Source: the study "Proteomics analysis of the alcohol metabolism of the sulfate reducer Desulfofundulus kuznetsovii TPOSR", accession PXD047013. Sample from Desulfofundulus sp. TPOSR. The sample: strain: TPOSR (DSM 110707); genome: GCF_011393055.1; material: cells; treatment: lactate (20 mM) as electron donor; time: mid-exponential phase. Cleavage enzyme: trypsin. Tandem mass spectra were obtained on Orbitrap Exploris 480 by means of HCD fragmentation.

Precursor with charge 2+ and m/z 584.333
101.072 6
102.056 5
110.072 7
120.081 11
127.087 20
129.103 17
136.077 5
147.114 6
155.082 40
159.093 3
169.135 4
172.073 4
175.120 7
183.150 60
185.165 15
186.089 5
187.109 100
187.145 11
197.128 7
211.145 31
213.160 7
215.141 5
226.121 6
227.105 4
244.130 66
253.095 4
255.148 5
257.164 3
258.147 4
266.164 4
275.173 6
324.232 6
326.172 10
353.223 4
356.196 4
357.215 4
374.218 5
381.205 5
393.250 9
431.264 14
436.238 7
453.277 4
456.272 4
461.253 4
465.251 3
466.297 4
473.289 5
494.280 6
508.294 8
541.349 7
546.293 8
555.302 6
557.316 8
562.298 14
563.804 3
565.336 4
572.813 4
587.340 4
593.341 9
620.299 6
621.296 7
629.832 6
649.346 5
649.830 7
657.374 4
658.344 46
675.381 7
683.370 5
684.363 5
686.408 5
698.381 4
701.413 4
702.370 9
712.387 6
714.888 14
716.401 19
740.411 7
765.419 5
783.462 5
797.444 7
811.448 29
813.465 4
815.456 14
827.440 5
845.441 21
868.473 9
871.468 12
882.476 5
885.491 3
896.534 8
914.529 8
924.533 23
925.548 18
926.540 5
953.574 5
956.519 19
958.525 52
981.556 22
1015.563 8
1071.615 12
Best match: KHDIVFAIGPA
Reliability: firm, 99%
Explained intensity: 28%; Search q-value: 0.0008; Precursor neutral mass: 1166.651 Da; Cleavage: one end was not made by the enzyme; Residues whose order the peaks leave open: K1-H2, D3-V5, P10-A11
Fragment assignments:
187.109 y2+
244.130 y3+
357.215 y4+
266.164 b2+
593.341 b5+
740.411 b6+
811.448 b7+
924.533 b8+
981.556 b9+
226.121 y3-H2O+
896.534 a8+
431.264 int(IVFA)
465.251 int(HDIV)
110.072 Imm-H
120.081 Imm-F